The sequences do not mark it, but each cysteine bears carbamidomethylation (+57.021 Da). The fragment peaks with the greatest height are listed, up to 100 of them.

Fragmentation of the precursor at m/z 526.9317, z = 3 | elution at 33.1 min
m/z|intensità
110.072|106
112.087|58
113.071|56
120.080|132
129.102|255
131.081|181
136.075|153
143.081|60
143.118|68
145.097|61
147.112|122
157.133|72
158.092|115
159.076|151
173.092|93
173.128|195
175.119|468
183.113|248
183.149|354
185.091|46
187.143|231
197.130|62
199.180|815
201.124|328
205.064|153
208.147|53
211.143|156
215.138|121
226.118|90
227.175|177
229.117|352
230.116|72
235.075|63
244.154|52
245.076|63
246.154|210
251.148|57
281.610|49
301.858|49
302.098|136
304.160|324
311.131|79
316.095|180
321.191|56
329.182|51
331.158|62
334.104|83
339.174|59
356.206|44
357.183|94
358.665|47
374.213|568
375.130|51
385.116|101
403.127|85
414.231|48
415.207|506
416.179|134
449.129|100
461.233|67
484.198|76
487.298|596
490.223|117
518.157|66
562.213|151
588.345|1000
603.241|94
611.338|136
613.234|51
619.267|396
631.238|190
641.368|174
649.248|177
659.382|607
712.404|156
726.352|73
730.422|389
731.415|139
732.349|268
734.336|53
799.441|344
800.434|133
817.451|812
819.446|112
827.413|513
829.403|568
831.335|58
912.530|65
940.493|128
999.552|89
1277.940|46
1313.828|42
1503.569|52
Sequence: LDEGM[Oxidation]SLSAATLQAR
Probability: 99%
PTMs: oxidation on M5
Chemical formula: C64H111N19O25S
Monoisotopic mass: 1577.7719 Da
Error: +0.9 ppm
Intensity explained: 53%
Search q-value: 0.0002
Peaks accounted for:
m/z 112.087: Imm-R-17
m/z 131.081: int SA-28
m/z 143.081: int AA
m/z 145.097: int AT-28
m/z 158.092: y1-17
m/z 159.076: int SA
m/z 173.092: int AT
m/z 175.119: y1
m/z 187.143: int TL-28
m/z 197.130: int TL-18
m/z 201.124: a2
m/z 205.064: int GM[Oxidation]
m/z 215.138: int TL
m/z 229.117: b2
m/z 235.075: int M[Oxidation]S
m/z 244.154: y4^2
m/z 245.076: int DE
m/z 246.154: y2
m/z 302.098: int DEG
m/z 316.095: int EGM[Oxidation]-18
m/z 321.191: y6-18^2
m/z 331.158: int SAAT
m/z 334.104: int EGM[Oxidation]
m/z 356.206: y3-18
m/z 357.183: y3-17
m/z 374.213: y3
m/z 414.231: int ATLQ
m/z 487.298: y4
m/z 562.213: b5
m/z 588.345: y5
m/z 631.238: b6-18
m/z 641.368: y6-18
m/z 649.248: b6
m/z 659.382: y6
m/z 712.404: y7-18
m/z 730.422: y7
m/z 799.441: y8-18
m/z 800.434: y8-17
m/z 817.451: y8
m/z 912.530: y9-18
m/z 999.552: y10-18

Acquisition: The digest was prepared with trypsin. The instrument in this experiment was Q Exactive; ions were fragmented by HCD.